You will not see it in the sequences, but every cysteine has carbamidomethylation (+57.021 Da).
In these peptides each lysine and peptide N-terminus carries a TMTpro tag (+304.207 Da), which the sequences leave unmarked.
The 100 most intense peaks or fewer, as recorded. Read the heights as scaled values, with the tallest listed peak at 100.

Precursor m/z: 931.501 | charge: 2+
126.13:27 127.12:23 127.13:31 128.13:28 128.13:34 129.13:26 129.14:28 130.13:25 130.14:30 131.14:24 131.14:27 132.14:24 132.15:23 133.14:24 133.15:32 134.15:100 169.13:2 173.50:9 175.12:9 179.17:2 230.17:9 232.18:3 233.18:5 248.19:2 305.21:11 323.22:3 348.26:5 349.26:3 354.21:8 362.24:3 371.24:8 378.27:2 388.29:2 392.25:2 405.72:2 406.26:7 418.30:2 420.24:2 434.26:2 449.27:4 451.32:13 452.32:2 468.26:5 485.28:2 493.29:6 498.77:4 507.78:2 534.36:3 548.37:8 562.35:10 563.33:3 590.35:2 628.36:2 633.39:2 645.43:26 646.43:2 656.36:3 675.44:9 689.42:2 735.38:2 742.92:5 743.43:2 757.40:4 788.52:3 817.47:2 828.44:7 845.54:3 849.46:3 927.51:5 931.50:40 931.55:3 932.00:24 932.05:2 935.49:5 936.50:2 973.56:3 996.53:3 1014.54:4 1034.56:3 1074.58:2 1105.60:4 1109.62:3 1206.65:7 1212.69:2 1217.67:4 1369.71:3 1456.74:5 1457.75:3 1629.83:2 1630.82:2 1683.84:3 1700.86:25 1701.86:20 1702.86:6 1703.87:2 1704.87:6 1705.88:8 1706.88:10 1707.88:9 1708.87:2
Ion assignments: 134.15 [reporter ion]; 931.50 [precursor^2+]; 128.13 [reporter ion]; 133.15 [reporter ion]; 127.13 [reporter ion]; 130.14 [reporter ion]; 129.14 [reporter ion]; 128.13 [reporter ion]; 126.13 [reporter ion]; 131.14 [reporter ion]; 129.13 [reporter ion]; 130.13 [reporter ion]; 131.14 [reporter ion]; 132.14 [reporter ion]; 133.14 [reporter ion]; 932.00 [precursor^2+ isotope]; 127.12 [reporter ion]; 132.15 [reporter ion]; 305.21 [cleaved tag]; 175.12 [y1]; 354.21 [y3-17]; 371.24 [y3]; 828.44 [b5]; 1206.65 [y11]; 406.26 [b1]; 493.29 [b2]; 927.51 [b6]; 935.49 [y8]; 468.26 [y8^2+]; 1456.74 [y13]; 757.40 [b4]; 1014.54 [b7]; 1105.60 [y10]; 1457.75 [y13 isotope]; 996.53 [b7-18]; 1369.71 [y12]; 1034.56 [y9]; 656.36 [b3]; 1109.62 [b8-18]; 735.38 [y6]; 628.36 [a3]; 378.27 [a1]; 936.50 [y8 isotope]; 485.28 [y4]
Candidate: TSYTAVSLYSNPVR - very strong
Explained intensity: 71%
Cleavages seen: 11 of 13
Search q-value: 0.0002
Protein match: Decorin (Dcn, Q01129)
Neutral mass: 1860.987 Da
Residues whose order the peaks leave open: Y9-S10, P12-V13

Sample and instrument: This one is from Rattus norvegicus. Conditions of this sample: material: whole brain. Proteins were digested with trypsin. The spectra come from Orbitrap Fusion, and fragmentation was by HCD.